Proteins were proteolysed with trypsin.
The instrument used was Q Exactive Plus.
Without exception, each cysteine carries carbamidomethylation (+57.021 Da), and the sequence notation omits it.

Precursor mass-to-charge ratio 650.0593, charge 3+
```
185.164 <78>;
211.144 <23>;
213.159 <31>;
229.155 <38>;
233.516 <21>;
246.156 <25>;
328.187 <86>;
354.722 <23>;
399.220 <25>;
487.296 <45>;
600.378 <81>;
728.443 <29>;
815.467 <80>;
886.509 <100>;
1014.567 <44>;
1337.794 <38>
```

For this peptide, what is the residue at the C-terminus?
Arginine (R)

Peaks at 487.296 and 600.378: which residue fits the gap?
The gap is 113.082, which matches leucine or isoleucine (L/I), residue mass 113.084.

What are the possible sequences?
VLDVLAPIIQASQLLQAR, probability 0.99

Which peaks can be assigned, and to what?
185.164 [a2] | 211.144 [internal PI] | 213.159 [b2] | 246.156 [y2] | 328.187 [b3] | 399.220 [internal DVLA] | 487.296 [y4] | 600.378 [y5] | 728.443 [y6] | 815.467 [y7] | 886.509 [y8] | 1014.567 [y9] | 1337.794 [y12]

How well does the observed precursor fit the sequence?
Calculated m/z 650.0578 implies an error of +2.2 ppm.